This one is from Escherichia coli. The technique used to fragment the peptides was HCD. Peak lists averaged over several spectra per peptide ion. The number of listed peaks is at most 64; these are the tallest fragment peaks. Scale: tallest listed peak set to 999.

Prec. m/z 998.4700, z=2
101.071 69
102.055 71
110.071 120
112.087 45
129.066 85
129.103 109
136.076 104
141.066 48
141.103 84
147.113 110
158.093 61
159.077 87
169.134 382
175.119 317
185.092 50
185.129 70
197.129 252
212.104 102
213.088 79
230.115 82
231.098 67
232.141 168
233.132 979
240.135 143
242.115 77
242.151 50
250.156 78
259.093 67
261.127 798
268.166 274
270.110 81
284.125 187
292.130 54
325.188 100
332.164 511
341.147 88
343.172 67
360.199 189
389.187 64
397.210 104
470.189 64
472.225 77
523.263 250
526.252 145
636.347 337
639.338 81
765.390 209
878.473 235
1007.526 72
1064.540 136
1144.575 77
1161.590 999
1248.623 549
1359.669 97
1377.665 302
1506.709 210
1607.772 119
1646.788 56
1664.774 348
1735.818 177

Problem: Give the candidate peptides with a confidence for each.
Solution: M[+15.9949]LAGTEESPGEIELYQGR
Match confidence: firm

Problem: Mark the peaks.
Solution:
y10	1161.590
a2	233.132
b2	261.127
y11	1248.623
b3	332.164
y15	1664.774
y5	636.347
y1	175.119
y12	1377.665
b3-CH4SO	268.166
b2-CH4SO	197.129
y4	523.263
y7	878.473
y13	1506.709
y6	765.390
y3	360.199
int PGE	284.125
y16	1735.818
y2	232.141
int PGEIE	526.252
y9	1064.540
int PGEI	397.210
immonium Y	136.076
int AGT-H2O	212.104
b4-CH4SO	325.188
int GT	159.077
int AG	129.066
int AGT	230.115
int PGEIEL	639.338
int TE-H2O	213.088
b5-H2O	472.225
int SPG	242.115
immonium E	102.055
int LA	185.129
immonium Q	101.071
y3-NH3	343.172
int EE	259.093
int TE	231.098
b4	389.187
y1-NH3	158.093
int YQ	292.130
int SP	185.092
int LAG	242.151
int GT-H2O	141.066
immonium R-NH3	112.087

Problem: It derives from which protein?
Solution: Inosine-5'-monophosphate dehydrogenase (guaB, P0ADG7), residues 363 to 380.

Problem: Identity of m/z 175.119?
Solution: The ion y1 accounts for m/z 175.119: the last residue (R), charge 1+.

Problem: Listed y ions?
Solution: y1, y2, y3, y4, y5, y6, y7, y9, y10, y11, y12, y13, y15 and y16.